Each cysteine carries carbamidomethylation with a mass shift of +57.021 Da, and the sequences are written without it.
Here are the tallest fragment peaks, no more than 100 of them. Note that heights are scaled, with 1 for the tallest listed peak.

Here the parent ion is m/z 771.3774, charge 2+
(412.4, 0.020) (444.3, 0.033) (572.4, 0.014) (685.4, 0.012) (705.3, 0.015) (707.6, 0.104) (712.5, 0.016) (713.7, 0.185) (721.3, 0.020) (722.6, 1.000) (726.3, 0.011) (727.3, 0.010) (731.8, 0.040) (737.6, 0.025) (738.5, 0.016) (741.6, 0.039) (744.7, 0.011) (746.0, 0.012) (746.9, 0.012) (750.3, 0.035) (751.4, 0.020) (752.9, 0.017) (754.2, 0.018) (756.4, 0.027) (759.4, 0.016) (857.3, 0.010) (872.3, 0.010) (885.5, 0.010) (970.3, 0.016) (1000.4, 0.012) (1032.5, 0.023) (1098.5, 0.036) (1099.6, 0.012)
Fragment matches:
722.6: p-H3PO4++
1098.5: b9
444.3: y4
756.4: y7
1032.5: y9
412.4: b4-H3PO4
759.4: b7-H3PO4
1099.6: b9 M+1
857.3: b7
Putative IDs:
* RVS[+79.9663]SFEALQPATR - 90%
* EY[+79.9663]AQITALPRGSR - 5%
Another sequence also explains some of the peaks.
PTMs: phosphorylation on S3
Precursor mass error: +0.2 ppm
Cleavages seen: 4 of 12
Precursor neutral mass: 1540.740 Da

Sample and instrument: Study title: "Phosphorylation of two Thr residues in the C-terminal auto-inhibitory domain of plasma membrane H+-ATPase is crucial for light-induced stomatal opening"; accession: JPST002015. Derived from Arabidopsis thaliana. Experimental condition: material: guard cell protoplasts; extract: phosphopeptides (HAMMOC enrichment). enzyme=trypsin. The instrument in this experiment was LTQ Orbitrap. Fragment tolerance: 0.5 m/z.